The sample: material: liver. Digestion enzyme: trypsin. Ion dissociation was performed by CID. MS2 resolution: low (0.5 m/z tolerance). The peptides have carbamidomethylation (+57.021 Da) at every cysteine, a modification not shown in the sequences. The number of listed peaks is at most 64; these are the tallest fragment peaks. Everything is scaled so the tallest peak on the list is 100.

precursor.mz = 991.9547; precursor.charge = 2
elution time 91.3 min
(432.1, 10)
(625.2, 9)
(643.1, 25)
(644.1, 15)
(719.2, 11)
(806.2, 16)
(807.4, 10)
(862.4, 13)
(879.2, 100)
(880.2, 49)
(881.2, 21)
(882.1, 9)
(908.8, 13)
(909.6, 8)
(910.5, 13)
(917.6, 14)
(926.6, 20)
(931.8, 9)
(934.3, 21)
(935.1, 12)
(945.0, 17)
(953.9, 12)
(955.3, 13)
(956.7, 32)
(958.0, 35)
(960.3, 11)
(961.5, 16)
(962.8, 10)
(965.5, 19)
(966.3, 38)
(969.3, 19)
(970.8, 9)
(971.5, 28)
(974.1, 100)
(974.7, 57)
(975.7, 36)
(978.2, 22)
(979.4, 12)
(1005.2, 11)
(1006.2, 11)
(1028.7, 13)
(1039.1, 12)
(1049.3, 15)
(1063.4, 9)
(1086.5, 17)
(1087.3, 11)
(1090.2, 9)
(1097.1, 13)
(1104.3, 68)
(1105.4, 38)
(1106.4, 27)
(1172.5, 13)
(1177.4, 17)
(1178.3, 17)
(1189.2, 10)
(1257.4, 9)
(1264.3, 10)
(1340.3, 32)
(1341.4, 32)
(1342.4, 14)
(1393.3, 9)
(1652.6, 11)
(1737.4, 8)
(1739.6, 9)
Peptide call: SLMPDVYQAVCEGTWNL
Match probability: 99%
Modifications: only the fixed ones
Chemical formula: C87H131N21O28S2
Calculated monoisotopic mass: 1981.8914 Da
Precursor mass error: +1.7 ppm
Explained intensity: 41%
Cleavages seen: 8 of 16
Neutral mass: 1981.895 Da
Residues whose order the peaks leave open: S1-V6, G13-T14, W15-L17
Fragment matches:
432.1 y3
719.2 y6
879.2 y7
978.2 y8
1049.3 y9
1177.4 y10
1340.3 y11
643.1 b6
806.2 b7
934.3 b8
1005.2 b9
1104.3 b10
1264.3 b11
1393.3 b12
960.3 y8-H2O
625.2 b6-H2O
807.4 b7+i
880.2 y7+i
935.1 b8+i
979.4 y8+i
1105.4 b10+i
1341.4 y11+i